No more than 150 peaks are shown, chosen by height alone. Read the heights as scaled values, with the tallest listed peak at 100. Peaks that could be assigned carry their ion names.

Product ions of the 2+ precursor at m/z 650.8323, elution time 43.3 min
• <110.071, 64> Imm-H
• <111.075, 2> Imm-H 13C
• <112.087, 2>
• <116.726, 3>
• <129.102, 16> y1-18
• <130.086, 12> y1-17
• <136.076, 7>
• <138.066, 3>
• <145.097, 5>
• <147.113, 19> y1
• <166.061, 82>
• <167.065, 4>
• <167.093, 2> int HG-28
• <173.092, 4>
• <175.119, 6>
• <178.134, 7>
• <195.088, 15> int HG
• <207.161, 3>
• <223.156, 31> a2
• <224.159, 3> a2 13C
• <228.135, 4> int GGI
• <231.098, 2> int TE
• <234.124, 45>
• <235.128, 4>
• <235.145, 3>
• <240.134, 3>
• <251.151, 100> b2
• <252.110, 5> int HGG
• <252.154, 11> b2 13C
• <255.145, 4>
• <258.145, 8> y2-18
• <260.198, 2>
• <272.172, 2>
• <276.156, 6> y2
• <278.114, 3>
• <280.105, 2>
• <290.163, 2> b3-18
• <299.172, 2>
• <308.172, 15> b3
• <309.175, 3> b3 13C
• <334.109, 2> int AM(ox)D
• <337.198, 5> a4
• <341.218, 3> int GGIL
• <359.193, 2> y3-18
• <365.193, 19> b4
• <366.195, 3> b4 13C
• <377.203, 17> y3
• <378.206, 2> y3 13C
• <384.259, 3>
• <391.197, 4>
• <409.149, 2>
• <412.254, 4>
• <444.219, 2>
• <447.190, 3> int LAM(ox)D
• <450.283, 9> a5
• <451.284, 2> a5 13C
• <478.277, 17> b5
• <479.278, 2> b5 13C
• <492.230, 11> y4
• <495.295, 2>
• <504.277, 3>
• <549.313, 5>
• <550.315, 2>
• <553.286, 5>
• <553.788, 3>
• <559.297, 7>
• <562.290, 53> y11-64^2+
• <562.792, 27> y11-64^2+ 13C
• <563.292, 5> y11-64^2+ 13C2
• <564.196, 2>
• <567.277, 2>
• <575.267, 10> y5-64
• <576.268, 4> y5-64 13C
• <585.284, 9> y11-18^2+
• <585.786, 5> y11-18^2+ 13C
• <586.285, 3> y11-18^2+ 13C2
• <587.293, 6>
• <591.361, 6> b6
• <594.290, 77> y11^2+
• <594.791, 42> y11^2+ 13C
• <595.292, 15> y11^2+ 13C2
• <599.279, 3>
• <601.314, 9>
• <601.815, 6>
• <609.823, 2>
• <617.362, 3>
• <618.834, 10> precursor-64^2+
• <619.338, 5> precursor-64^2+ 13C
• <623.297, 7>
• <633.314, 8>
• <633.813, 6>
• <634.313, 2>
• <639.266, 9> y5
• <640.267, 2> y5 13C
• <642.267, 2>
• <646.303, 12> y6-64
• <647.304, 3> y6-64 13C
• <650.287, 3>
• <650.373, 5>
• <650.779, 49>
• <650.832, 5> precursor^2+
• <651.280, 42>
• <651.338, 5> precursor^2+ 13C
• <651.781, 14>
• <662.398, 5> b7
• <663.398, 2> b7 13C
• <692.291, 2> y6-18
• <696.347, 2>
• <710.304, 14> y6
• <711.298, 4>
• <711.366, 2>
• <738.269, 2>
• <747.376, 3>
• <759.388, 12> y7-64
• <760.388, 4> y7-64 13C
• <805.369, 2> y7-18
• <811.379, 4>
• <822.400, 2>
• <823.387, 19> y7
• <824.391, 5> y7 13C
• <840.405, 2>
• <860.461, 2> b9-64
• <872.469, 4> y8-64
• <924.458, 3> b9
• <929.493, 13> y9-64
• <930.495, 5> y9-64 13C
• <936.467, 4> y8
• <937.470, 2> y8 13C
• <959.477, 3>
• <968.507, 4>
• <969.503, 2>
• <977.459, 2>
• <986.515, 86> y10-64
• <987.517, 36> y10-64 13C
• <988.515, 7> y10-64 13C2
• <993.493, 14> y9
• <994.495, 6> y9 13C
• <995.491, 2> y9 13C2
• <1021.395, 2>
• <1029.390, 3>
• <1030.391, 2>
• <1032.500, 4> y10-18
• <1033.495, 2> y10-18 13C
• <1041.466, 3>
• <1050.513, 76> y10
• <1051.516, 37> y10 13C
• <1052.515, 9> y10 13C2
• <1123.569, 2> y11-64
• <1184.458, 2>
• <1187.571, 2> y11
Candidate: IHGGILAM(ox)DTEK
Chance of being right: 99%
Precursor error: +0.6 ppm
Bond coverage: 11 of 11
Protein match: Bifunctional purine biosynthesis protein PurH (purH, A0A857DFQ9)
Position in protein: 71-82
Species: Dehalobacter restrictus
Measured neutral mass: 1299.650 Da
Stretches of unproven order: none

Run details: The sample is from Dehalobacter restrictus. Proteolytic enzyme: trypsin. Acquisition details: instrument Orbitrap Exploris 480, fragmentation HCD.